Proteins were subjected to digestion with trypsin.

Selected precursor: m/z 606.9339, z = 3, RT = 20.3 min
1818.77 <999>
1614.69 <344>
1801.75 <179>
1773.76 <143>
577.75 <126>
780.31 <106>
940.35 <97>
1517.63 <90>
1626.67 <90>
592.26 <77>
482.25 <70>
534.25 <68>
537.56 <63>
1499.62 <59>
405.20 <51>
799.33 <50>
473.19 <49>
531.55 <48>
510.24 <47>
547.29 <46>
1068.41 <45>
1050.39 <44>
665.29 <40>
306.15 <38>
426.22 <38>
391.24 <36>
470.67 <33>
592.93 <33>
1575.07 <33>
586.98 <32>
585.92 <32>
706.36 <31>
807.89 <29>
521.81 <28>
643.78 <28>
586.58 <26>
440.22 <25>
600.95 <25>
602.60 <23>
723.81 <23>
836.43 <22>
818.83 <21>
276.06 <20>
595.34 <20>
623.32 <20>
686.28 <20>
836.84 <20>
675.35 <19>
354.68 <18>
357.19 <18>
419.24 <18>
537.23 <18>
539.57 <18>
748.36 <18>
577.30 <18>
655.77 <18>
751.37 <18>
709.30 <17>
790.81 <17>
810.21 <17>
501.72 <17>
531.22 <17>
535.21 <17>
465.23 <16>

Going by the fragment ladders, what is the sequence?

The precursor at m/z 606.9339 with charge 3+ has a neutral mass of 1817.780 Da.

y ladder as read from the C-terminus, with water plus a proton (19.018) as the base:
y(n) 405.20: +386.18 = unidentified residues
y(n) 534.25: +129.05 = E
y(n) 665.29: +131.04 = M
y(n) 780.31: +115.02 = D
y(n) 940.35: +160.04 = C(+57.02)
y(n) 1068.41: +128.06 = Q
y(n) 1517.63: +449.22 = unidentified residues
y(n) 1614.69: +97.06 = P
Difference between MH+ and the last y ion: 204.10 = F with the terminal +57.02

b ions: N-terminus first, starting mass one proton (1.007):
b(n) 510.24: +509.23 = unidentified residues
b(n) 623.32: +113.08 = L/I
b(n) 751.37: +128.05 = Q

Across the two ladders, b 510.24 to the complement of y 1517.63: 208.08 = unidentified residues

Reading, N- to C-terminus: [Carbamidomethyl]-FP[gap 208.08]LQQC[Carbamidomethyl]DME[gap 386.18] (unresolved stretches are given as masses). Any L could be I.

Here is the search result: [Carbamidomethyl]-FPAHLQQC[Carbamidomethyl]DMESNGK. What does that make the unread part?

Gap 208.08 -> AH (208.096)
Gap 386.18 -> SNGK (386.191)
The peptide's calculated mass is 1817.783 Da.

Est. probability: 85%
Marked peaks:
ion	m/z
internal-PAH	306.15
y4	405.20
internal-PAHL	419.24
b7^2+	440.22
y8^2+	470.67
a4	482.25
b4	510.24
y5	534.25
internal-PAHLQ	547.29
b9^2+	577.75
b5	623.32
y6	665.29
internal-PAHLQQ	675.35
y12^2+	723.81
b6	751.37
y7	780.31
b13-H2O^2+	799.33
b14^2+	836.84
y8	940.35
y9-H2O	1050.39
y9	1068.41
y13-H2O	1499.62
y13	1517.63
y14	1614.69
precursor	1818.77